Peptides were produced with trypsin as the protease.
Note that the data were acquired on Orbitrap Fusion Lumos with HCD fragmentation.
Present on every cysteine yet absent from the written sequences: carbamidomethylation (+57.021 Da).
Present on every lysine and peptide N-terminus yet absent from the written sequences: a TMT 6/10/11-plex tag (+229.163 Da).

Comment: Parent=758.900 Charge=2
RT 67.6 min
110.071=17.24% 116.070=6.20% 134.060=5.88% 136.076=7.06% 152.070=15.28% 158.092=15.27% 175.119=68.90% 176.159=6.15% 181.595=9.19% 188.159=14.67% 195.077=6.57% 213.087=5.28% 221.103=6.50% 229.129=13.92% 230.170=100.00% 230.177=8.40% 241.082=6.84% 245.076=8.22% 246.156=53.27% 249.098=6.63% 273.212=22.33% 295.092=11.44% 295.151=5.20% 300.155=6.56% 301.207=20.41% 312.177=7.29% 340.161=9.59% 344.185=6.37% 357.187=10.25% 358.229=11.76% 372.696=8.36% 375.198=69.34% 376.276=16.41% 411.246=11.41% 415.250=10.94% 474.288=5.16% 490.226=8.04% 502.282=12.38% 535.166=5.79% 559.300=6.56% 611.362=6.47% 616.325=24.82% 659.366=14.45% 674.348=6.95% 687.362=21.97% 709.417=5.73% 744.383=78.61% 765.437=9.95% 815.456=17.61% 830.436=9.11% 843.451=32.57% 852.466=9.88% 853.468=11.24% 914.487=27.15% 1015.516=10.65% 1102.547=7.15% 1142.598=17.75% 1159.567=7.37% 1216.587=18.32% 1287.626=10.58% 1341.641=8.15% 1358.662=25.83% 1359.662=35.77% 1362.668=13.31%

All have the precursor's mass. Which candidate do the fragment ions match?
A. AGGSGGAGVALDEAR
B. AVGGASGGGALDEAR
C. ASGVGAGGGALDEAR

AGGSGGAGVALDEAR, option A.

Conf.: very strong
What each peak is: {"y1-NH3": 158.092, "y1": 175.119, "y2-NH3": 229.129, "whole tag": 230.170, "internal DE": 245.076, "y2": 246.156, "a1": 273.212, "internal ALD": 300.155, "b1": 301.207, "y3-H2O": 357.187, "b2": 358.229, "y3": 375.198, "b3": 415.250, "a4": 474.288, "y4": 490.226, "b4": 502.282, "b5": 559.300, "b6": 616.325, "a7": 659.366, "y6": 674.348, "b7": 687.362, "b8": 744.383, "a9": 815.456, "y8": 830.436, "b9": 843.451, "b10": 914.487, "y11": 1015.516, "y12": 1102.547, "b12": 1142.598, "y13": 1159.567, "y14": 1216.587}